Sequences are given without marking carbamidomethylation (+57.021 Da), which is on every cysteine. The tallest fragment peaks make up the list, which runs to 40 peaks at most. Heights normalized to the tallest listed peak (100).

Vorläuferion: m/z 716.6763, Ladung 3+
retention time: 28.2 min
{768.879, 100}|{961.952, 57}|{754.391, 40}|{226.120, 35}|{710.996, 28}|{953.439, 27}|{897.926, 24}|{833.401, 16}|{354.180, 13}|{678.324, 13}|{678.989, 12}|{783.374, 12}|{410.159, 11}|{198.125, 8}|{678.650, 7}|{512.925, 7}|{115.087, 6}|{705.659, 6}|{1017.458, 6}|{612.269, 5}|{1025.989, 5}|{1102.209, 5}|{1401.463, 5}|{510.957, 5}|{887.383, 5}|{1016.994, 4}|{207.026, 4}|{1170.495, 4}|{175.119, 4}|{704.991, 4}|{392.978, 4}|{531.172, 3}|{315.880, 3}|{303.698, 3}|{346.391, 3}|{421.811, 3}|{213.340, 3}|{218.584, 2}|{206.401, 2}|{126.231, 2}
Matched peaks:
- 175.119: y1 +R
- 754.391: y7
- 768.879: y14++
- 833.401: y15++ +E
- 897.926: y16++ +E
- 961.952: y17++ +Q
- 1025.989: y18++ +Q
- 226.120: b2 +PQ
- 354.180: b3 +Q
- 612.269: b5 +EE
- 953.439: y17-NH3++
- 1017.458: y18-NH3++
- 198.125: a2
- 710.996: p-NH3+++
Match: PQQEEPPTESRDPAPGQER (90%)
Modifications: none
Formula: C88H138N28O35
Error: +8.9 ppm
Matched intensity: 73%
Bond coverage: 7 of 18
Observed mass: 2147.007 Da

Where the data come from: The sample is from Homo sapiens. Fragmentation technique: HCD.